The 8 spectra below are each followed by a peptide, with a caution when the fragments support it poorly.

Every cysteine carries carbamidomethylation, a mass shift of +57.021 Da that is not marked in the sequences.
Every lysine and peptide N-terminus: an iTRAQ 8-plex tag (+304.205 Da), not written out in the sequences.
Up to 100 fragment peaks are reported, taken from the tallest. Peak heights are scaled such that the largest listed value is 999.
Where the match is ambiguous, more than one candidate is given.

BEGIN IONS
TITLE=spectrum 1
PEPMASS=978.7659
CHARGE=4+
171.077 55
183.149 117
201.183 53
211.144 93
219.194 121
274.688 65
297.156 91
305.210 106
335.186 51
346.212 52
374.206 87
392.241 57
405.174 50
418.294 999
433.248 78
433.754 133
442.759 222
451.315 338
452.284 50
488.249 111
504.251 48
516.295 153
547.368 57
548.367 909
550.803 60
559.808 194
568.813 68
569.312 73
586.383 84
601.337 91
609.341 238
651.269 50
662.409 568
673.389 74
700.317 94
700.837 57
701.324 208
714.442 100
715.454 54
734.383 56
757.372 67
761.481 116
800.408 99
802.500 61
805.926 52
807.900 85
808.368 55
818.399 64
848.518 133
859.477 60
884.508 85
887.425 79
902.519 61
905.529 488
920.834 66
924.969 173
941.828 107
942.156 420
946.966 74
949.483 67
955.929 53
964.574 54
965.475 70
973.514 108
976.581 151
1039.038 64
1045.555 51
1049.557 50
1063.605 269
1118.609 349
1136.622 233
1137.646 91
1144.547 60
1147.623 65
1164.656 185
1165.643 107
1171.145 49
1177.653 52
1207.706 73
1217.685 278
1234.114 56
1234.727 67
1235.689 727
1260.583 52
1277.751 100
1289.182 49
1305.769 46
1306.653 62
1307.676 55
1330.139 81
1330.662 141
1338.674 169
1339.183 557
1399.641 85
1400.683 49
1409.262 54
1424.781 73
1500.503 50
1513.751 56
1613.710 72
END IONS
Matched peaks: 418.294 (b1); 548.367 (y2); 1235.689 (b9); 662.409 (y3); 1339.183 (y22++); 905.529 (y6); 1118.609 (b8-H2O); 451.315 (y1); 1217.685 (b9-H2O); 1063.605 (y8); 1136.622 (b8); 1164.656 (y9); 976.581 (y7); 1330.662 (y22-NH3++); 848.518 (y5); 183.149 (internal-PI-CO); 761.481 (y4); 488.249 (internal-PIYGG); 305.210 (tag ion); 1277.751 (y10); 714.442 (b4); 211.144 (internal-PI); 297.156 (internal-PAQ); 374.206 (internal-PIY); 884.508 (b6-H2O); 586.383 (b3); 1424.781 (y11); 965.475 (y15++); 1147.623 (y9-NH3); 274.688 (y2++); 902.519 (b6); 1234.114 (y20++)
Sequences that fit:
- IPAQSTFSVPIYGGIFN(+0.98)NM(+15.99)EFLTSAGSVNPK 45%
- IPAQSTFSVPIYGGIFNNM(+15.99)EFLTSAGSVNPK at M+1 35%
- IPAQSTFSVPIYGGIFNN(+0.98)M(+15.99)EFLTSAGSVNPK 15%
Species: Phaeodactylum tricornutum

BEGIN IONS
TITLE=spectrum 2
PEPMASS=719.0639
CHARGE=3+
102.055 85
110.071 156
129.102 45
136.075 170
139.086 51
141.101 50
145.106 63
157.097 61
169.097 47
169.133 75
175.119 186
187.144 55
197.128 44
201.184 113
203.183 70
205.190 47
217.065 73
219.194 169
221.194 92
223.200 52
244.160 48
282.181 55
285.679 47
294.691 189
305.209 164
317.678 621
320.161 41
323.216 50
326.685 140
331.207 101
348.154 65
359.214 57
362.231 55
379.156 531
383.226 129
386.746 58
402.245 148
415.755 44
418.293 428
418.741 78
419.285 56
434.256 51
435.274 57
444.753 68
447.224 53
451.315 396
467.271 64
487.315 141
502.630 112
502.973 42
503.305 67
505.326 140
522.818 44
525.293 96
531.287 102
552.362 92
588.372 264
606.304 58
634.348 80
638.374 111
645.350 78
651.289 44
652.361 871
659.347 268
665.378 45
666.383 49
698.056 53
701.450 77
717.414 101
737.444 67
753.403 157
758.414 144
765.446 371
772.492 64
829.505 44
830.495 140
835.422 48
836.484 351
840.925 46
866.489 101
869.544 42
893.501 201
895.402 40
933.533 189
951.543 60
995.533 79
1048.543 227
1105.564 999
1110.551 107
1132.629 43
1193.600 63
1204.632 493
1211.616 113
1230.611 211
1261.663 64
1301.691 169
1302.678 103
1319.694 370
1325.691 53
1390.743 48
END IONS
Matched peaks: 652.361 (b3); 418.293 (b1); 765.446 (b4); 1319.694 (y12); 836.484 (b5); 175.119 (y1); 136.075 (Imm-Y); 1301.691 (y12-H2O); 487.315 (b2-H2O); 505.326 (b2); 1302.678 (y12-NH3); 102.055 (Imm-E); 634.348 (b3-H2O); 701.450 (b4-CH4SO); 1390.743 (y13)
Sequences that fit:
- ISM(+15.99)LAVAGYLVQEN(+0.98)GIR 30%
- ISM(+15.99)LAVAGYLVQ(+0.98)ENGIR 15%
The doubt is over which residue is modified.

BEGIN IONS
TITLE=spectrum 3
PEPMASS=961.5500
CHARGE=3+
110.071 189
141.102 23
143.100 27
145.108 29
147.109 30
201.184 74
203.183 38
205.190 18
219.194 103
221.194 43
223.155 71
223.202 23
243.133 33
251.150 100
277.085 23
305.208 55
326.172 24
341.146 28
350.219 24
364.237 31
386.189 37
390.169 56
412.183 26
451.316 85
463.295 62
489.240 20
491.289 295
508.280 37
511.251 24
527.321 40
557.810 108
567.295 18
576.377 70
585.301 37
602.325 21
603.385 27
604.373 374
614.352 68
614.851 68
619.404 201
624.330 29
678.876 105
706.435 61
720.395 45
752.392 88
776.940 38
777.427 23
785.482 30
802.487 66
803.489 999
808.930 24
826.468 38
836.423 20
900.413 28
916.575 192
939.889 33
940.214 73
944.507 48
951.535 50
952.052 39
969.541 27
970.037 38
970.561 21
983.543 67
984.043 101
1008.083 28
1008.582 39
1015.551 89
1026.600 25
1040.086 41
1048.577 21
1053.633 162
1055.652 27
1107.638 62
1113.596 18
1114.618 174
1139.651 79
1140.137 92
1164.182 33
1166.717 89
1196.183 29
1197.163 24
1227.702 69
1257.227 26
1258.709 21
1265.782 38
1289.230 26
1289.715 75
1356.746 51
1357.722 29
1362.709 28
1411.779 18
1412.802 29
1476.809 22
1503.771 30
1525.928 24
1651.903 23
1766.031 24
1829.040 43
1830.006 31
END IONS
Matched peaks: 803.489 (y5); 604.373 (b2); 491.289 (b1); 619.404 (y3); 916.575 (y6); 110.071 (Imm-H); 1114.618 (b8); 1053.633 (y7); 984.043 (b15++ 13C); 251.150 (internal-LH); 1015.551 (b7); 1166.717 (y8); 451.316 (y1); 1139.651 (y19++); 223.155 (internal-LH-CO); 576.377 (a2); 1227.702 (b9); 983.543 (b15++); 1107.638 (y19-CH4SO++); 463.295 (a1); 706.435 (y4); 390.169 (internal-LEM(+15.99)); 1356.746 (b10); 944.507 (b6); 1829.040 (b14); 1040.086 (b16++); 527.321 (y7++); 1265.782 (y9); 1164.182 (y20-CH4SO++); 243.133 (internal-LE); 939.889 (parent-CH4SO+++); 785.482 (y5-H2O); 1503.771 (b11); 1196.183 (y20++); 341.146 (internal-PAGD); 412.183 (internal-PAGDA); 350.219 (internal-VLH); 1525.928 (y11); 511.251 (internal-PAGDAV); 277.085 (internal-EM(+15.99)); 489.240 (internal-VLEM(+15.99))
Sequences that fit:
- WLPAGDAVLEM(+15.99)IVLHLPSPAK at M+1 99%
Modifications: oxidation on M11; Calculated monoisotopic mass: 2880.6397 Da; Share of listed intensity explained: 65%; Backbone bonds with an ion: 16 of 20; Species: Phaeodactylum tricornutum

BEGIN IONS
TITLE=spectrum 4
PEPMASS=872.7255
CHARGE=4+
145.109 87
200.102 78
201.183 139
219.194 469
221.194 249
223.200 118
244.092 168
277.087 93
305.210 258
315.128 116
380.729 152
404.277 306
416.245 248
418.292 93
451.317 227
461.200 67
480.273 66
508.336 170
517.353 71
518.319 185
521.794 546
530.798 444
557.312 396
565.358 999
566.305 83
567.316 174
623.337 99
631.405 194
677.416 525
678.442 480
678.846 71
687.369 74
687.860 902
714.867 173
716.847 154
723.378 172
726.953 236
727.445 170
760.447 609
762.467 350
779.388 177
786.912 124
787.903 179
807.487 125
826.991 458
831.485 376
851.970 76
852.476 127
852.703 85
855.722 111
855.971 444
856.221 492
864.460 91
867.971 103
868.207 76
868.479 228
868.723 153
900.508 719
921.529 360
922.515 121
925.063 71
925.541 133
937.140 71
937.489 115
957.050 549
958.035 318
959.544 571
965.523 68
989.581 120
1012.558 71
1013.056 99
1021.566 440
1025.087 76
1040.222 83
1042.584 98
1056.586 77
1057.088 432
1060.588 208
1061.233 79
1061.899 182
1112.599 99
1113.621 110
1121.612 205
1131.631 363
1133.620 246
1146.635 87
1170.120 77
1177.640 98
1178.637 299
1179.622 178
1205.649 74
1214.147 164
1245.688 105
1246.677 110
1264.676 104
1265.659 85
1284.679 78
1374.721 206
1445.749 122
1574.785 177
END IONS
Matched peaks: 565.358 (y3); 900.508 (y11++); 760.447 (b4); 959.544 (b6); 957.050 (y12++); 677.416 (y7++); 678.442 (y4); 826.991 (y10++); 1021.566 (y13++); 1057.088 (y14++); 831.485 (b5); 1131.631 (b8); 921.529 (y6); 762.467 (y9++); 404.277 (b1); 1178.637 (y16++); 305.210 (tag ion); 726.953 (y8++); 451.317 (y1); 1060.588 (b7); 1374.721 (b10); 1121.612 (y15++); 631.405 (b3); 518.319 (b2); 1574.785 (b12); 508.336 (y2); 244.092 (internal-NE); 1214.147 (y17++); 807.487 (y5); 1445.749 (b11); 315.128 (internal-ANE); 1113.621 (b8-H2O); 1264.676 (y18++); 867.971 (parent-H2O++++); 1112.599 (y15-H2O++); 1013.056 (y13-NH3++); 1042.584 (b7-H2O); 277.087 (internal-M(+15.99)E); 1146.635 (y16-CH4SO++); 200.102 (internal-AQ); 1170.120 (y16-NH3++); 868.207 (parent-NH3++++); 1025.087 (y14-CH4SO++); 1205.649 (y17-NH3++); 1012.558 (y13-H2O++)
Sequences that fit:
- VNLEAQTANEAELM(+15.99)EAVKNELGGK at M+1 99%
Modifications: oxidation on M14; Calculated monoisotopic mass: 3485.8804 Da; Share of listed intensity explained: 55%; Backbone bonds with an ion: 23 of 23; Species: Phaeodactylum tricornutum

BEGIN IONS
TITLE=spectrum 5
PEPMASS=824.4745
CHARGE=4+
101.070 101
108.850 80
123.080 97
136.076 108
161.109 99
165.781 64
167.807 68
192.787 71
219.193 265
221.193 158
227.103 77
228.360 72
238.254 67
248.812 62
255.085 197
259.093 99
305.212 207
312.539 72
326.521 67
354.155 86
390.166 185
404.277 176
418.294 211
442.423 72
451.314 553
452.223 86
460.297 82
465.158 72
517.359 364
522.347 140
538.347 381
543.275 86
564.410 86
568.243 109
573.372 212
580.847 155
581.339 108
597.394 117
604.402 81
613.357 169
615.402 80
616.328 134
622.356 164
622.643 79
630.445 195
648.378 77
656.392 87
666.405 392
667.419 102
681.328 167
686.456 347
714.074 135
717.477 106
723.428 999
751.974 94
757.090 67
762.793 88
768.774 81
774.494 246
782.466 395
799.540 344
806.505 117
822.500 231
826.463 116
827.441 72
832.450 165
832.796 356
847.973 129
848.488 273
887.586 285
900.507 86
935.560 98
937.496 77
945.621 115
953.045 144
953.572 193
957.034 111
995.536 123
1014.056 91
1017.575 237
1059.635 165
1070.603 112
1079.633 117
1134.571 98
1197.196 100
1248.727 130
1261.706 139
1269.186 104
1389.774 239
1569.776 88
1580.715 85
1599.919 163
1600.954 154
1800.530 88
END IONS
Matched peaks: 723.428 (y5); 451.314 (y1); 666.405 (y4); 538.347 (y2); 517.359 (b2); 887.586 (b6); 774.494 (b5); 1389.774 (b11); 822.500 (y6); 305.212 (tag ion); 390.166 (internal-PEY); 404.277 (b1); 1059.635 (b8); 1599.919 (b13); 953.045 (y16++); 1261.706 (b10); 616.328 (internal-PEYIL); 847.973 (y14++); 1079.633 (y9); 136.076 (Imm-Y); 717.477 (b4); 101.070 (Imm-Q); 935.560 (y7); 604.402 (b3)
Sequences that fit:
- VISLGIGDTTQPIPEYILSGLVGGASK at M+1 98%
Modifications: only the fixed ones; Calculated monoisotopic mass: 3292.8744 Da; Share of listed intensity explained: 39%; Backbone bonds with an ion: 17 of 26; Species: Phaeodactylum tricornutum

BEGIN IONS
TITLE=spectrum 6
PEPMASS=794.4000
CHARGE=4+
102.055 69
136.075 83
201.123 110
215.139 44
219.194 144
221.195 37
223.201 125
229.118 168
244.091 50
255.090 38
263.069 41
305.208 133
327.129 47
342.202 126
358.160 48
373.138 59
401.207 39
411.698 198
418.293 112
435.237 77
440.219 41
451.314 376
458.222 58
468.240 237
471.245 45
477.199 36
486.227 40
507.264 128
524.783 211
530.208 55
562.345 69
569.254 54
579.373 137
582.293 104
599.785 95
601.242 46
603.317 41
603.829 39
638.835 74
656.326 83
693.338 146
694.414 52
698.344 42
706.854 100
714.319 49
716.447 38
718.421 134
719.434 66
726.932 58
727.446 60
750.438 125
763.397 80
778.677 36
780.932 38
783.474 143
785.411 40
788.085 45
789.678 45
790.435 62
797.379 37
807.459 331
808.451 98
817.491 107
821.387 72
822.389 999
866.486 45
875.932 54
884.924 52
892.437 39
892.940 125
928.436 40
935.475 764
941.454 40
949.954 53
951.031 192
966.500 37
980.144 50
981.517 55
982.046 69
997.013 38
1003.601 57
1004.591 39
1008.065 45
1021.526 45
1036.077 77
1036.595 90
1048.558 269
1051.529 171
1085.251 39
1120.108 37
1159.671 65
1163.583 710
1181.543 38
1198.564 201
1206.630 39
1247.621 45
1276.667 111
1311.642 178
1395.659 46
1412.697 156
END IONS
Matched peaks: 822.389 (b4); 935.475 (b5); 1163.583 (b7); 451.314 (y1); 807.459 (y5); 1048.558 (b6); 1198.564 (y8); 1311.642 (y9); 1051.529 (y7); 229.118 (internal-ID); 1412.697 (y10); 579.373 (y2); 507.264 (b2); 342.202 (internal-IID); 750.438 (y4); 1276.667 (b8); 201.123 (internal-ID-CO); 706.854 (y10++); 599.785 (y8++); 656.326 (y9++); 763.397 (y11++); 562.345 (y2-NH3); 102.055 (Imm-E); 790.435 (y5-NH3); 875.932 (y14-H2O++); 244.091 (internal-GDA); 358.160 (internal-DIE); 1395.659 (y10-NH3); 471.245 (internal-EIID); 215.139 (internal-LT); 698.344 (y10-NH3++); 263.069 (internal-M(+15.99)D); 1181.543 (y8-NH3); 477.199 (internal-TLM(+15.99)D)
Sequences that fit:
- SDWEIIDIEGDALTLM(+15.99)DEGGNQK at M+1 99%
Modifications: oxidation on M16; Calculated monoisotopic mass: 3172.5695 Da; Share of listed intensity explained: 56%; Backbone bonds with an ion: 15 of 22; Species: Phaeodactylum tricornutum

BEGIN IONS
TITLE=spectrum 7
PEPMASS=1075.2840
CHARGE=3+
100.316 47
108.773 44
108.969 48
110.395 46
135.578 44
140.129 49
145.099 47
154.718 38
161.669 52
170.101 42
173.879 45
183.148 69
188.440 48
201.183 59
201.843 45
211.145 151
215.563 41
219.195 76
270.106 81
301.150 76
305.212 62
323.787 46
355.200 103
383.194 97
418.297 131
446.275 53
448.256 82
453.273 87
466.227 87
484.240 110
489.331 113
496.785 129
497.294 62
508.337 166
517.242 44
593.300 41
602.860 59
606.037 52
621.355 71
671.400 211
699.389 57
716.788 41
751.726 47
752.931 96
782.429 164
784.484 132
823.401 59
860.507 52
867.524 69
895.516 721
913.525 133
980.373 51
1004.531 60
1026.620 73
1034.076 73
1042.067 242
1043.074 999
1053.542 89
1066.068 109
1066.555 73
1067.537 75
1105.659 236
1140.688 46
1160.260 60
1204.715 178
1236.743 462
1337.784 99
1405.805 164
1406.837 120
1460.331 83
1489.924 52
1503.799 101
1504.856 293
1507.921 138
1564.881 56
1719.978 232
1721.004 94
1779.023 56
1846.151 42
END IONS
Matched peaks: -
Sequences that fit: unassigned

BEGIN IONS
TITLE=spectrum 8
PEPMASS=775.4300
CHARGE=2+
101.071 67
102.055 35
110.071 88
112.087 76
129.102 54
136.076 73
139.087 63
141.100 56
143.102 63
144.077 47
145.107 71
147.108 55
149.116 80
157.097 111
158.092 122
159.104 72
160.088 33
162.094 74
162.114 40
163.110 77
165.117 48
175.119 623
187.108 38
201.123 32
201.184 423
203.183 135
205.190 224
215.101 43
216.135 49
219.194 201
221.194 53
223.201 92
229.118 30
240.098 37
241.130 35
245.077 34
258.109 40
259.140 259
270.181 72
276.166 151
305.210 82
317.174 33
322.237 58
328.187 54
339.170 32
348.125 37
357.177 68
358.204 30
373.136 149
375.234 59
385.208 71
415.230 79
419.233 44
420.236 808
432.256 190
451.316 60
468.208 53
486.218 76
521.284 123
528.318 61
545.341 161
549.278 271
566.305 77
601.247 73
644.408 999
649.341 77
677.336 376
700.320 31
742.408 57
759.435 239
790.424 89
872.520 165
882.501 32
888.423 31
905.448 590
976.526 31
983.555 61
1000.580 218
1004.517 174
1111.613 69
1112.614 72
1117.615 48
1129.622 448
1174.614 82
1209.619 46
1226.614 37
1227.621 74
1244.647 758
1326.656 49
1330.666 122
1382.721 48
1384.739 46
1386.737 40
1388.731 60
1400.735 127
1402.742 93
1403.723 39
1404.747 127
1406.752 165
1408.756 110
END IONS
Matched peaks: 644.408 (y6); 420.236 (b1); 175.119 (y1); 905.448 (b5); 1129.622 (y10); 677.336 (b3); 549.278 (b2); 259.140 (y2-NH3); 759.435 (y7); 1000.580 (y9); 432.256 (y4); 1004.517 (b6); 872.520 (y8); 545.341 (y5); 276.166 (y2); 521.284 (a2); 158.092 (y1-NH3); 157.097 (internal-GV); 790.424 (b4); 305.210 (tag ion); 1174.614 (b8); 415.230 (y4-NH3); 649.341 (a3); 112.087 (Imm-R-NH3); 486.218 (internal-EQID); 1112.614 (y10-H2O 13C); 270.181 (internal-VLG); 385.208 (internal-DVLG); 1111.613 (y10-H2O); 357.177 (internal-QID); 101.071 (Imm-Q); 983.555 (y9-NH3); 528.318 (y5-NH3); 375.234 (y3); 742.408 (y7-NH3); 129.102 (internal-GV-CO); 328.187 (internal-IDV); 1117.615 (b7); 215.101 (internal-DV); 258.109 (internal-EQ); 187.108 (internal-DV-CO); 240.098 (internal-EQ-H2O); 102.055 (Imm-E); 201.123 (internal-VT); 976.526 (a6); 888.423 (b5-NH3); 229.118 (internal-ID); 358.204 (y3-NH3)
Sequences that fit:
- DEQIDVLGVTR at M+1 99%
Modifications: only the fixed ones; Calculated monoisotopic mass: 1547.8462 Da; Share of listed intensity explained: 62%; Backbone bonds with an ion: 10 of 10; Species: Phaeodactylum tricornutum

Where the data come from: The material is from Phaeodactylum tricornutum. Digestion protease: trypsin. Note that the instrument was LTQ Orbitrap Velos.